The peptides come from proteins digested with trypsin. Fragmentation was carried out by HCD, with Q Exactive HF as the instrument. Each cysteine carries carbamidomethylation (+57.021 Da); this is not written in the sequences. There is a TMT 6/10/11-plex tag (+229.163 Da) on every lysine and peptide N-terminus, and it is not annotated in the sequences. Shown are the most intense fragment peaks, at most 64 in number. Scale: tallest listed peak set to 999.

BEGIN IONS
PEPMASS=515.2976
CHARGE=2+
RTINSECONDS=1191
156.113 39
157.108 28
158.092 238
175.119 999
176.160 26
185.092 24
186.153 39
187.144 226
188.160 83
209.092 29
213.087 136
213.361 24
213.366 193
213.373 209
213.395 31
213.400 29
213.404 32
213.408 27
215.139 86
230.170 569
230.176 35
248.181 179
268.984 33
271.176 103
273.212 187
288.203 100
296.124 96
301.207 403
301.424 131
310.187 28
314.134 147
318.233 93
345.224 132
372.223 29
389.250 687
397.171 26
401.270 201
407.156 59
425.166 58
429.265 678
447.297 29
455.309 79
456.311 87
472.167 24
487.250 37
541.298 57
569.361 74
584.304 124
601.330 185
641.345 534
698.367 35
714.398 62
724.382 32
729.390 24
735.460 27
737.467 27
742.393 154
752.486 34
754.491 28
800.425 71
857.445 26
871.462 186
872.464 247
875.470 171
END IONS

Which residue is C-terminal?
Arginine, symbol R.

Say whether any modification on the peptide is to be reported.
No reportable modification.

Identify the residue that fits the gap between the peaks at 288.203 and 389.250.
Between the peaks lies a gap of 101.047, matching threonine (T), for which the residue mass is 101.048.

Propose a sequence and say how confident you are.
AQPDTLR
P(correct): 98%

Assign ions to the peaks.
175.119	y1
288.203	y2
389.250	y3
601.330	y5
729.390	y6
301.207	b1
429.265	b2
641.345	b4
742.393	b5
157.108	y1-18
158.092	y1-17
271.176	y2-17
372.223	y3-17
487.250	y4-17
584.304	y5-17
724.382	b5-18
273.212	a1
401.270	a2
714.398	a5
185.092	internal PD-28
187.144	internal TL-28
213.087	internal PD
215.139	internal TL
296.124	internal PDT-18
314.134	internal PDT
230.170	whole tag

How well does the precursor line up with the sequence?
Expected m/z 515.2982; deviation -1.1 ppm.